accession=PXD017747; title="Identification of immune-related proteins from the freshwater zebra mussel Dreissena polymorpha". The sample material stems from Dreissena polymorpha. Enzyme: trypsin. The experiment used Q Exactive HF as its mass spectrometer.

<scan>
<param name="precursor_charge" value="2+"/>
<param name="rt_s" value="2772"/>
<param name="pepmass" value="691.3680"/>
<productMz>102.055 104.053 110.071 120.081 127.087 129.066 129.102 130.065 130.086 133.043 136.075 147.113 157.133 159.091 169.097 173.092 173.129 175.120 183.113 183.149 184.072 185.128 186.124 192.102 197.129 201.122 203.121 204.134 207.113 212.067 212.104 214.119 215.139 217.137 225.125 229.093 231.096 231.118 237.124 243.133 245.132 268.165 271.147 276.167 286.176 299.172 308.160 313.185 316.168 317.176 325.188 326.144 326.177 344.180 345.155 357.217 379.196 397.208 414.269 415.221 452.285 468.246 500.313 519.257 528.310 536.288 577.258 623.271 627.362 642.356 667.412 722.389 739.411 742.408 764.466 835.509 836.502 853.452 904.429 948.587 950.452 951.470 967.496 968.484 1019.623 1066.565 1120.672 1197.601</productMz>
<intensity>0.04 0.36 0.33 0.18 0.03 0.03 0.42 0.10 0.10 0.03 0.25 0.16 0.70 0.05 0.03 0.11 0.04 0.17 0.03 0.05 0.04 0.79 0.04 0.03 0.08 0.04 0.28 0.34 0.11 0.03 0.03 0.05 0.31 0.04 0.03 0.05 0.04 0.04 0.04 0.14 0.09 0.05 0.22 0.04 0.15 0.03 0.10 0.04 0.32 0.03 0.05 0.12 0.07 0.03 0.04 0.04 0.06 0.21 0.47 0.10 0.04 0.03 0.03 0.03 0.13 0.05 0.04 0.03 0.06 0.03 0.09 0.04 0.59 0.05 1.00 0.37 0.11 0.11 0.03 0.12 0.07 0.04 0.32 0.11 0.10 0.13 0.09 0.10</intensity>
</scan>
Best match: AIMVNNPNNPIGK [high]
Molecular formula: C59H100N18O18S | Calculated monoisotopic mass: 1380.7184 Da | Bond coverage: 10 of 12 | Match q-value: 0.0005 | Protein: Aminotransferase class I/classII large domain-containing protein (DPMN_152896, A0A9D4FMR8) | Protein positions: 177-189 | Precursor neutral mass: 1380.721 Da | Order not fixed by the main ion series: A1-I2, P10-I11
Peak assignments:
b2: 185.128
a2: 157.133
y7: 739.411
y4: 414.269
y1-18: 129.102
imm M: 104.053
y2: 204.134
b3: 316.168
y9: 967.496
y1: 147.113
y10: 1066.565
y5: 528.310
NNP internal: 326.144
y8: 853.452
y11: 1197.601
y1-17: 130.086
b9-18: 950.452
NPI internal: 325.188
PIG internal: 268.165
y7-17: 722.389
y2-18: 186.124
y6: 642.356